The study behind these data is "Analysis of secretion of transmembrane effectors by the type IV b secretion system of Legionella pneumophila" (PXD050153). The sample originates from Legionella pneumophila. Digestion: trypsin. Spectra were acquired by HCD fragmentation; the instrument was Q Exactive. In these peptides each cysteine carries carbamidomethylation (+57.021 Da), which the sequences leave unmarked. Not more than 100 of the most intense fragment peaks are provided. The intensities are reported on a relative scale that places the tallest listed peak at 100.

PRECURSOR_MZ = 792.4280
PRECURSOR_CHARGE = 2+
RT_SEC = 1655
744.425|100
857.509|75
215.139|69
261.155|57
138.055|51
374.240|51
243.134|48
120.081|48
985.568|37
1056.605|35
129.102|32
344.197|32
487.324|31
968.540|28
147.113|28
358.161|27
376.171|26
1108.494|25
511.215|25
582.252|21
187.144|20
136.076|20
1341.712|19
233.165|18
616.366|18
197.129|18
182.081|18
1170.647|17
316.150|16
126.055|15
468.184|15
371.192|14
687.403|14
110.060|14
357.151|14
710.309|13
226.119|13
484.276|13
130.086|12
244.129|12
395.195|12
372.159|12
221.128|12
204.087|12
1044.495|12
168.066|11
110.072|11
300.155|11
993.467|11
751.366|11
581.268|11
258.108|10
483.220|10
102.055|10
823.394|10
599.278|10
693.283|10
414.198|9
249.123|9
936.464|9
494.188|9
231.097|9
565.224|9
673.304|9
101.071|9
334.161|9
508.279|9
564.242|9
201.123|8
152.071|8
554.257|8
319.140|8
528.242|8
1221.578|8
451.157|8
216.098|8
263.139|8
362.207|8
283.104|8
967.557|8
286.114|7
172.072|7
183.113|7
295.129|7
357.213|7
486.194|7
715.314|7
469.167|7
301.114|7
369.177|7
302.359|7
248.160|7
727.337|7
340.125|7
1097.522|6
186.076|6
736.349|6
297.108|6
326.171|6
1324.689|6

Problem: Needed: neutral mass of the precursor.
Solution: 1582.841 Da [(m/z − 1.00728) × 2].

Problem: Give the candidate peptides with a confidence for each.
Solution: LEGNNAQLGAEILNK
Probability: 90%
Lower-ranked matches: none found

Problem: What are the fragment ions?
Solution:
mz,ion
101.071,immonium Q
102.055,immonium E
129.102,y1-18
130.086,y1-17
147.113,y1
172.072,int. GN
215.139,a2
243.134,b2
244.129,y2-17
258.108,int. GAE
261.155,y2
283.104,int. EGN-18
286.114,int. GNN
300.155,b3
301.114,int. EGN
357.151,int. GNNA
357.213,y3-17
371.192,int. LGAE
374.240,y3
414.198,b4
487.324,y4
511.215,b5-17
528.242,b5
581.268,b6-18
582.252,b6-17
599.278,b6
616.366,y5
687.403,y6
710.309,b7-17
727.337,b7
744.425,y7
823.394,b8-17
857.509,y8
967.557,y9-18
968.540,y9-17
985.568,y9
1056.605,y10
1097.522,b11
1170.647,y11
1324.689,y13-17
1341.712,y13